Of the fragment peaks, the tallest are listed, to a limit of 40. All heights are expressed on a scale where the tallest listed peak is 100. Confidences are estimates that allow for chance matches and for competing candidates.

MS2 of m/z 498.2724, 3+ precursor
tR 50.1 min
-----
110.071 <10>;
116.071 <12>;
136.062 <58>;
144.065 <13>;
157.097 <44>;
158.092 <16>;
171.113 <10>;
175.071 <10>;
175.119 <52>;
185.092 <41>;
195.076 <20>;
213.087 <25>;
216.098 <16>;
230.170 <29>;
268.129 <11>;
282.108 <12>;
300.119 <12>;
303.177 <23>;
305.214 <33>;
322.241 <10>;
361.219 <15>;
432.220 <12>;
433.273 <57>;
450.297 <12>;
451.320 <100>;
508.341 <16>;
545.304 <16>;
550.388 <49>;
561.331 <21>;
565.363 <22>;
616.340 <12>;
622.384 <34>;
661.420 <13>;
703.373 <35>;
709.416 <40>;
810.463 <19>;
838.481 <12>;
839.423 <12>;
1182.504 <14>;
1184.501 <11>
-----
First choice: [TMTpro]-QQTQSALEQR
P(correct): 0.99
Monoisotopic mass: 1491.7966 Da; Precursor error: -0.8 ppm; Matched intensity: 28%; Bond coverage: 8 of 9; Protein: C2 domain-containing protein 5 (C2CD5, Q86YS7); Protein positions: 337-346; Organism: Homo sapiens; Neutral mass: 1491.795 Da
Matched peaks:
y1: 175.119
y2: 303.177
y3: 432.220
y4: 545.304
y5: 616.340
y6: 703.373
b1: 433.273
b2: 561.331
y1-NH3: 158.092
whole tag: 305.214

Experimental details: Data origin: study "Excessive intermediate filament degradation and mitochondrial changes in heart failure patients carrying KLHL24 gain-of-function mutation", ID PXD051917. The sample derives from Homo sapiens. Protein digestion was performed with trypsin. Setup: Orbitrap Exploris 480, HCD.